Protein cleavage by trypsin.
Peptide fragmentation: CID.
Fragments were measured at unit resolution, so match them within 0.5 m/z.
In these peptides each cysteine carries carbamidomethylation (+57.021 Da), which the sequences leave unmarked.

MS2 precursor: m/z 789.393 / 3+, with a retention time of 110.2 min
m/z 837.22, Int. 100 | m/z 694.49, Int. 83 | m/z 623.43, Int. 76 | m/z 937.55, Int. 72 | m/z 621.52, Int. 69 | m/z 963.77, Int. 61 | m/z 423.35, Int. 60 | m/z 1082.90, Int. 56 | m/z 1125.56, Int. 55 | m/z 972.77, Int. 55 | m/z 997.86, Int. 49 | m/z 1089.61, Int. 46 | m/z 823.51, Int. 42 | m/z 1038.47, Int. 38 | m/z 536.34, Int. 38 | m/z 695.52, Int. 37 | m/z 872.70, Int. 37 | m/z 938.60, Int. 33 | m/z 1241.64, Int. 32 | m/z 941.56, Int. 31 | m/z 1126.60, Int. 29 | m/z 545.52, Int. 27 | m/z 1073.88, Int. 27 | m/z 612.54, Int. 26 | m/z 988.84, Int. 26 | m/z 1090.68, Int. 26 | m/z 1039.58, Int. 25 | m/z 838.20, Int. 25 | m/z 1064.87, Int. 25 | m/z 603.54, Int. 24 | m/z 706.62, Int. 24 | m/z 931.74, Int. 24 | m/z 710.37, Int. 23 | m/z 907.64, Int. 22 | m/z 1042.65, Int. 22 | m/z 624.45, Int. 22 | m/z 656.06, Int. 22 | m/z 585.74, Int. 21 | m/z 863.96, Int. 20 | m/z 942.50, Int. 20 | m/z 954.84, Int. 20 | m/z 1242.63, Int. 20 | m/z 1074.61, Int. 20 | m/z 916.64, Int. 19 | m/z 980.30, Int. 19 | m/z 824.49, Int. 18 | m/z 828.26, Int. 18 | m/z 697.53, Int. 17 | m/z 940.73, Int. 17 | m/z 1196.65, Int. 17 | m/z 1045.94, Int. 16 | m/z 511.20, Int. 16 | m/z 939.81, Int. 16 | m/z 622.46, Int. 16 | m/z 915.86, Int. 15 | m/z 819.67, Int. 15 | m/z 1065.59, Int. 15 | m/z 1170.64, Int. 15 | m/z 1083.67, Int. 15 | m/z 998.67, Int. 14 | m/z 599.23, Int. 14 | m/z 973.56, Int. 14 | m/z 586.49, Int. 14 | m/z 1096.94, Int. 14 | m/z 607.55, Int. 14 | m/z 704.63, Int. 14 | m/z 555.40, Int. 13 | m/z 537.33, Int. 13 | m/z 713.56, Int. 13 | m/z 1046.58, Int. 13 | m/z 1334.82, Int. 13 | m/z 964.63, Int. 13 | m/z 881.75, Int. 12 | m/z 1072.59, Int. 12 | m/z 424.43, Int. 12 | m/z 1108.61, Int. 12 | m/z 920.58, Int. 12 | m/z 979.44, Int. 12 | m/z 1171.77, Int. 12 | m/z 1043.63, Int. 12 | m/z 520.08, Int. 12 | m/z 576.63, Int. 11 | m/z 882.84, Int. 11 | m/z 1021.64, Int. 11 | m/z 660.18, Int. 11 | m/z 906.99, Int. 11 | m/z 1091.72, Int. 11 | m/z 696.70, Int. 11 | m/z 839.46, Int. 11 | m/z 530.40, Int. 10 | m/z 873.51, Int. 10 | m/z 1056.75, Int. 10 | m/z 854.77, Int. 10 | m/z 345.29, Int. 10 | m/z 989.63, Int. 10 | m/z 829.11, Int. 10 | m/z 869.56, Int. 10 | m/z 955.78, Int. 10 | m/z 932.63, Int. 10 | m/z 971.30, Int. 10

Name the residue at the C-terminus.
R, arginine.

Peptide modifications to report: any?
No modification to report.

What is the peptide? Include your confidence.
AMGLDDKPITQASTNEASIFTR
Match probability: 0.99
Could also be: n/a

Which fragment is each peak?
ion	m/z
y3 +FTR	423.35
y4 +I	536.34
y5 +S	623.43
y6 +A	694.49
y7 +E	823.51
y8 +N	937.55
y9 +T	1038.47
y10 +S	1125.56
y11 +A	1196.65
y13++ +TQ	713.56
y18++	997.86
y20++ +GL	1082.90
b9	941.56
b10 +T	1042.65
b11 +Q	1170.64
b12 +A	1241.64
b12++	621.52
b16++	837.22
b17++ +A	872.70
b19++ +SI	972.77
y10-NH3	1108.61
b19-H2O++	963.77
a4	345.29
y3 isotope	424.43
y4 isotope	537.33
y5 isotope	624.45
y6 isotope	695.52
y7 isotope	824.49
y8 isotope	938.60
b9 isotope	942.50
y9 isotope	1039.58
b10 isotope	1043.63
y10 isotope	1126.60
b11 isotope	1171.77
b12 isotope	1242.63

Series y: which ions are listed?
y3, y4, y5, y6, y7, y8, y9, y10, y11, y13, y18 and y20.

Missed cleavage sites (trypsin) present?
None present.

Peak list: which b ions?
b9, b10, b11, b12, b16, b17 and b19.

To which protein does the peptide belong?
Succinyl-diaminopimelate desuccinylase (B9G79_17645, A0A1Z3NCR9, Bdellovibrio bacteriovorus), residues 382 to 403.